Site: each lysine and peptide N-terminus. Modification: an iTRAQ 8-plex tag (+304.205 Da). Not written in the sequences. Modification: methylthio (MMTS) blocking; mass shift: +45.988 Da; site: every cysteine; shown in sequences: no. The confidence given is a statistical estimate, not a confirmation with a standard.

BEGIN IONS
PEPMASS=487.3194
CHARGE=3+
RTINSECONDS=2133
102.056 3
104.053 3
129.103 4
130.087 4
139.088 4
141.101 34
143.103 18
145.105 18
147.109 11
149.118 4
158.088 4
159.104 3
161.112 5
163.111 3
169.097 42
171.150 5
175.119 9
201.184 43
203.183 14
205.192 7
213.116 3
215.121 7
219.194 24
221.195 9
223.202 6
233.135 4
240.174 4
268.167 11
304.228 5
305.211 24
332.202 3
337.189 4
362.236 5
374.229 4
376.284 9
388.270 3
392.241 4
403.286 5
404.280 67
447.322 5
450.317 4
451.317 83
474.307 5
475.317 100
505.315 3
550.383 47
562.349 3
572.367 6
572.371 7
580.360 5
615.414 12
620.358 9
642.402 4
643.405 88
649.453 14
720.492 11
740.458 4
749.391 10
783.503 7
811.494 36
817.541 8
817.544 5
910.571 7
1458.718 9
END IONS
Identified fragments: y(1)+ +K = 451.317, y(2)+ +V = 550.383, y(3)+ +V = 649.453, y(4)+ +A = 720.492, y(5)+ +P = 817.544, b(1)+ +V = 404.280, b(2)+ +A = 475.317, b(3)+ +P = 572.371, b(4)+ +A = 643.405, b(5)+ +P = 740.458, b(6)+ +A = 811.494, b(7)+ +V = 910.571, a(1)+ = 376.284, a(2)+ = 447.322, a(4)+ = 615.414, a(6)+ = 783.503, AP-CO internal = 141.101, AP internal = 169.097, PAV internal = 268.167, cleaved tag = 305.211
Ranking:
* VAPAPAVVK | secure, 99%
PTMs: only the fixed ones; Precursor error: -1.4 ppm; Share of listed intensity explained: 66%; Cleavages seen: 8 of 8; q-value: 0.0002; Protein: Large ribosomal subunit protein eL8 (RPL7A, P62424); Protein's organism: Homo sapiens; Residues whose order the peaks leave open: none

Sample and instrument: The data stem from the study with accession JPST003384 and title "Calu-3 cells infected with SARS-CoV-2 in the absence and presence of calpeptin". The sample was taken from Homo sapiens. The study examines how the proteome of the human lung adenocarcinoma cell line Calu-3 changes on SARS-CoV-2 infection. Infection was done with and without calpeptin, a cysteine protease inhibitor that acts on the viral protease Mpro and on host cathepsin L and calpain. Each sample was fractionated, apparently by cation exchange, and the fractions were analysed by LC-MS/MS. Cleaved with trypsin. The instrument was TripleTOF 5600.